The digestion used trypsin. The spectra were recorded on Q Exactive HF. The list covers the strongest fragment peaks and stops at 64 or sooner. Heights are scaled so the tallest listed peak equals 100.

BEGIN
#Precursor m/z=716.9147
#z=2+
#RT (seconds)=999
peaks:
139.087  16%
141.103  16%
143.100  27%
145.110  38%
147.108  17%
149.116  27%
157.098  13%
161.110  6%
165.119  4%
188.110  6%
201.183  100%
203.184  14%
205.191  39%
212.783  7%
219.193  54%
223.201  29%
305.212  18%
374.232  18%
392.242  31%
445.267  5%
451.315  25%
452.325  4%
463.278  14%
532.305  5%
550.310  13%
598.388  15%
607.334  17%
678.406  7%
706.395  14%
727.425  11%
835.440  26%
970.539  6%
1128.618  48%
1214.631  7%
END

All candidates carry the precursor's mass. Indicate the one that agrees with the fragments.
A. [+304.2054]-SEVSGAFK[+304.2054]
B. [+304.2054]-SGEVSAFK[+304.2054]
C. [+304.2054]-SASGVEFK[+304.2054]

Select C ([+304.2054]-SASGVEFK[+304.2054]).

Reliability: confident
Identified fragments: cleaved tag (305.212), b1+ (392.242), b2-H2O+ (445.267), y1+ (451.315), b2+ (463.278), b3-H2O+ (532.305), b3+ (550.310), y2+ (598.388), b4+ (607.334), a5+ (678.406), b5+ (706.395), y3+ (727.425), b6+ (835.440), y6+ (970.539)